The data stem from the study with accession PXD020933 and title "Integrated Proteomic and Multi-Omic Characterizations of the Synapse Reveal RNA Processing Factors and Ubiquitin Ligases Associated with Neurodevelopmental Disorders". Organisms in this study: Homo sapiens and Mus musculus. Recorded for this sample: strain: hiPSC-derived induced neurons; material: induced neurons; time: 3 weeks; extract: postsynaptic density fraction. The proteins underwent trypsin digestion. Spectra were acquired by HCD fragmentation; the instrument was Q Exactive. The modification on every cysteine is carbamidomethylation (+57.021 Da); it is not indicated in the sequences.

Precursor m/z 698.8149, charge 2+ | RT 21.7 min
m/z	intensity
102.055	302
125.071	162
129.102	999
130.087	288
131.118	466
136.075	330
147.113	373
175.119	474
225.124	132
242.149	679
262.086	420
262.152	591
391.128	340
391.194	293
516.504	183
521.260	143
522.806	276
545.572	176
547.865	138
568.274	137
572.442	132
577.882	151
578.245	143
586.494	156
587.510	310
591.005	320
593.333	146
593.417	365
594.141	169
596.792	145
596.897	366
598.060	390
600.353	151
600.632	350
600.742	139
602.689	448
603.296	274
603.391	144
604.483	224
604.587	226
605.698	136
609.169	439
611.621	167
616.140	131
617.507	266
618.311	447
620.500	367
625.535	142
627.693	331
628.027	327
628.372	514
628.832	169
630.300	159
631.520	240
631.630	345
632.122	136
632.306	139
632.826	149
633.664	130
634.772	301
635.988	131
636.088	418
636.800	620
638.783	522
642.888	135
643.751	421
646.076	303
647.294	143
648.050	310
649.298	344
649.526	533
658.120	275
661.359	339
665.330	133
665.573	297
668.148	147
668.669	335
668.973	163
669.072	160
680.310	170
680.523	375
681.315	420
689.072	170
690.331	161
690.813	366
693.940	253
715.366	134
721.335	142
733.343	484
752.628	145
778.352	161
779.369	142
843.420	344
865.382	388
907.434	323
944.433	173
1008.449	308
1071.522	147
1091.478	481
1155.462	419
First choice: LQM[+15.9949]QM[+15.9949]DNLESR (confidence 0.90)
Precursor mass error: +2.1 ppm; Intensity explained: 17%; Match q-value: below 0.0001; Observed mass: 1395.615 Da
What each peak is: 175.119 -> y1; 262.152 -> y2; 391.194 -> y3; 618.311 -> y5; 733.343 -> y6; 1008.449 -> y8; 1155.462 -> y9; 578.245 -> y9++; 242.149 -> b2; 1091.478 -> y9-CH4SO; 225.124 -> b2-NH3; 102.055 -> E immonium